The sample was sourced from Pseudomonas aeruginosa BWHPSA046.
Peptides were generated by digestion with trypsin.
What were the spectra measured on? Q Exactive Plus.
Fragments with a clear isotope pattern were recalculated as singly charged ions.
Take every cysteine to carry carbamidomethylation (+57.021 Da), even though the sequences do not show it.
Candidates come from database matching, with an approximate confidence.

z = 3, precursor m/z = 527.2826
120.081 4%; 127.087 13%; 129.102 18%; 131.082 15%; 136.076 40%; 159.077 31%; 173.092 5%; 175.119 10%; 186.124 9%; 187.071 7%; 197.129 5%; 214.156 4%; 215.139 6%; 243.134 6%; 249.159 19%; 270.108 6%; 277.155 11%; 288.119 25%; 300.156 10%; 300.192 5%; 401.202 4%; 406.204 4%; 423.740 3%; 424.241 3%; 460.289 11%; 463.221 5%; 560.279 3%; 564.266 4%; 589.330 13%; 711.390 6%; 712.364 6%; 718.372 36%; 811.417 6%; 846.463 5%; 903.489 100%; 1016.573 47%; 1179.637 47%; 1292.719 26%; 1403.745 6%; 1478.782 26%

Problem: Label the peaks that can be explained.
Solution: {"903.489": "y8", "1016.573": "y9", "1179.637": "y10", "136.076": "Imm-Y", "718.372": "y6", "159.077": "b2", "1478.782": "y13", "1292.719": "y11", "288.119": "b3", "249.159": "internal LY-CO", "131.082": "a2", "589.330": "y5", "277.155": "internal LY", "460.289": "y4", "175.119": "y1", "300.156": "internal GEL", "186.124": "y3-H2O²⁺", "187.071": "internal GE", "711.390": "y12²⁺", "243.134": "internal EL", "270.108": "b3-H2O", "215.139": "internal TL", "1403.745": "y12-H2O", "846.463": "y7", "173.092": "internal AT", "197.129": "internal TL-H2O", "463.221": "internal GELY", "564.266": "b5", "401.202": "b4", "424.241": "y7²⁺ iso1", "423.740": "y7²⁺"}

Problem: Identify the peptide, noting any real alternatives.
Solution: TGELYIGKEEATLR [almost certain, 99%]

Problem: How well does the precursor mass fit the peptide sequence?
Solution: Taking 527.2824 as the calculated m/z, the error equals +0.4 ppm.

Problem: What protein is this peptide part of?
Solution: 2-oxoglutarate dehydrogenase E1 component (sucA, A0A0C7CYR7), residues 145 to 158 (other genes whose proteins hold it: 3).

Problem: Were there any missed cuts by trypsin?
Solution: 1, located after K8.

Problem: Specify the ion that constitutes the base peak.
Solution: m/z 903.489 is identified as y8, representing the last 8 residues (GKEEATLR), charge 1+.